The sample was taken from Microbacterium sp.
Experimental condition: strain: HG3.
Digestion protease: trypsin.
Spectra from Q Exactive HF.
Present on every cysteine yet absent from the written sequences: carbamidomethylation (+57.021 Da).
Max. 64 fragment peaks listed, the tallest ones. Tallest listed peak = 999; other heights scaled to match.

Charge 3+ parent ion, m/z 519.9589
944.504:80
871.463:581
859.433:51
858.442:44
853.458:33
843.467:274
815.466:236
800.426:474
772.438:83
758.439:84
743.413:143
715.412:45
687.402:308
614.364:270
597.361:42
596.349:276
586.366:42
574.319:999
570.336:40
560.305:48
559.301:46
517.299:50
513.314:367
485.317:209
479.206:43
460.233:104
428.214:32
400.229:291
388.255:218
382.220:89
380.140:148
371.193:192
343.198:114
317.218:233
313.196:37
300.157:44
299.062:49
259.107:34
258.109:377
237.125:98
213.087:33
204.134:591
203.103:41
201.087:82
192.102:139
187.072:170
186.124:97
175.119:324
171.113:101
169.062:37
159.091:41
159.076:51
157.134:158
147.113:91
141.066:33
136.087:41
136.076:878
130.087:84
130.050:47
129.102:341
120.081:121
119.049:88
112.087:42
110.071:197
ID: RGVSLTEGALGEAIGK [firm]
Mods: none | Monoisotopic mass: 1556.8522 Da | Error: +1.7 ppm | Matched intensity: 71% | Bonds covered: 13 of 15 | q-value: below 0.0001 | Neutral mass: 1556.855 Da | Stretches of unproven order: R1-V3
Peaks accounted for: y1 = 147.113, y2 = 204.134, y3 = 317.218, y4 = 388.255, y5 = 517.299, y6 = 574.319, y7 = 687.402, y8 = 758.439, y9 = 815.466, y10 = 944.504, b3 = 313.196, b4 = 400.229, b5 = 513.314, b6 = 614.364, b8 = 800.426, b9 = 871.463, y1-H2O = 129.102, y1-NH3 = 130.087, y2-H2O = 186.124, b4-H2O = 382.220, b4-NH3^2+ = 192.102, b6-H2O = 596.349, b9-H2O = 853.458, a5 = 485.317, a6 = 586.366, a9 = 843.467, EG-CO internal = 159.076, EG-H2O internal = 169.062, LG internal = 171.113, EG internal = 187.072, EA internal = 201.087, EGA internal = 258.109, LGE internal = 300.157, EGAL internal = 371.193, imm. R-NH3 = 112.087